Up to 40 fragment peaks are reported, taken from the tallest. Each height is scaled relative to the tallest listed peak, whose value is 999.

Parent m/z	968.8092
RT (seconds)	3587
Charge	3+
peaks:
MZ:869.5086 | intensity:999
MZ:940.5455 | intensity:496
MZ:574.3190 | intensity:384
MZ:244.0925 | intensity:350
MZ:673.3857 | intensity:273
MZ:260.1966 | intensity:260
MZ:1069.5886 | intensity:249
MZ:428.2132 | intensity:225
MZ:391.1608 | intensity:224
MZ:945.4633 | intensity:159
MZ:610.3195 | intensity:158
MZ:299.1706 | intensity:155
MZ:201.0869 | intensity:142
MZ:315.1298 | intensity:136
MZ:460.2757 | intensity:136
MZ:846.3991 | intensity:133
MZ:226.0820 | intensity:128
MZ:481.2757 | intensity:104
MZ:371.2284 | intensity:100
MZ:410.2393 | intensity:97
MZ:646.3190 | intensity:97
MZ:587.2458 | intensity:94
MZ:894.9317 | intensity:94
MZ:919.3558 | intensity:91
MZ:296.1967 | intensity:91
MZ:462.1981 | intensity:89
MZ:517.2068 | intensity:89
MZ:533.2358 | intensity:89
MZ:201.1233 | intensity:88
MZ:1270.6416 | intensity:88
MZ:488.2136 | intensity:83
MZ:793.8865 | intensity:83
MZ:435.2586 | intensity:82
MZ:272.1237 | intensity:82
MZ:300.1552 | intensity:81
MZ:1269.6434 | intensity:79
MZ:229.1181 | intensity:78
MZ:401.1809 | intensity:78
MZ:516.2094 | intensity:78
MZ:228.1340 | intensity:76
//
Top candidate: unassigned

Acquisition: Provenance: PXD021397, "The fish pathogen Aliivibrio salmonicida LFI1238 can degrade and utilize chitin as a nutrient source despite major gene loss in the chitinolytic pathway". The sample was taken from Aliivibrio salmonicida LFI1238. The sample: strain: LFI1238; medium: minimal medium with 1% beta-chitin as sole carbon source; time: mid-exponential phase. The protease here was trypsin. Fragmentation was carried out by HCD, with Q Exactive as the instrument.